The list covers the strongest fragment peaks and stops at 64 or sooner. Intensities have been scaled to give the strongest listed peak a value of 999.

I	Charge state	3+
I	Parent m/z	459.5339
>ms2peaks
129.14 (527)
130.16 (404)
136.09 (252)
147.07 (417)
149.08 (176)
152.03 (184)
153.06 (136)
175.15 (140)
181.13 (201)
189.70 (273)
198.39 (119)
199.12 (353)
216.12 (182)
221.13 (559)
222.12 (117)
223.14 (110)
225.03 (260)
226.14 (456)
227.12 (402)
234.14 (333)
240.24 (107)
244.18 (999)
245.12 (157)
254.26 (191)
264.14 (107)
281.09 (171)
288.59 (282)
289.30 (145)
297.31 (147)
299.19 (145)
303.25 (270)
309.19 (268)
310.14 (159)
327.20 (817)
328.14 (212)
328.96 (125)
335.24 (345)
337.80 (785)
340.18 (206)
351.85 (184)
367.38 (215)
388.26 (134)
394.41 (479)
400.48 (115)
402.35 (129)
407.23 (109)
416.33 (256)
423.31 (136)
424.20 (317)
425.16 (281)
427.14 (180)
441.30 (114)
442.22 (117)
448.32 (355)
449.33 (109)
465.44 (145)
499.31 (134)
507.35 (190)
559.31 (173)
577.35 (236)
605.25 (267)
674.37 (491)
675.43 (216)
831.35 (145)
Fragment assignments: 129.14 a1 or y1-18; 147.07 y1; 216.12 a2 or y2-18; 226.14 b2-18; 234.14 y2; 244.18 b2; 289.30 y5^2; 303.25 b5-98^2; 327.20 b3-98; 335.24 y3; 337.80 y6^2; 351.85 b6-98^2; 416.33 b7-98^2; 424.20 b4-98; 427.14 precursor-98^3; 448.32 y4; 449.33 y4 M+1; 465.44 b7^2; 577.35 y5; 605.25 b5-98; 674.37 y6; 675.43 y6 M+1; 831.35 b7-98
Best hit: RST(ph)PT(ph)PELTSK
ID confidence: leaning
Alternative assignments: RS(ph)TPT(ph)PELTSK (doubtful)
The site of the modification is ambiguous.
Protein match: SH3-containing GRB2-like protein 3-interacting protein 1 (Sgip1, Q8VD37) | Residues: 178-188 | Protein's organism: Mus musculus

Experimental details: The specimen is from Mus musculus. Spectra were acquired on Orbitrap Fusion Lumos. Fragments were measured at unit resolution, so match them within 0.5 m/z.